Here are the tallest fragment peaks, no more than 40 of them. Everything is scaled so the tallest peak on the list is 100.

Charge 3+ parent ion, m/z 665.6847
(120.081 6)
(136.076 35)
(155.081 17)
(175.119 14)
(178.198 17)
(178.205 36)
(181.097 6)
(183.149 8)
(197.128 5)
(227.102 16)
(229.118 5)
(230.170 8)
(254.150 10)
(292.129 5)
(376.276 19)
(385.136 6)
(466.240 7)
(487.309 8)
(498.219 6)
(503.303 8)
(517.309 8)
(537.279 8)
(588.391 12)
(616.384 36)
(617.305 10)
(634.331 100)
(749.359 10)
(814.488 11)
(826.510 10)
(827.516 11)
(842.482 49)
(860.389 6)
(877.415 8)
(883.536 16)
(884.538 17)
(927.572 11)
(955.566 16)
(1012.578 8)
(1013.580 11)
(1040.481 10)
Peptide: no reliable match

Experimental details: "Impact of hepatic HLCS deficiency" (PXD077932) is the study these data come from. Sample source (organism): Mus musculus. Recorded for this sample: run type: fraction series; material: liver; genotype: Hlcs floxed; time: 24 h fasted; tmt mix: eGFP-injected control and iCre-injected Hlcs liver knockout; fraction: 21. Proteins were subjected to digestion with trypsin. Acquisition details: instrument Orbitrap Fusion Lumos, fragmentation HCD.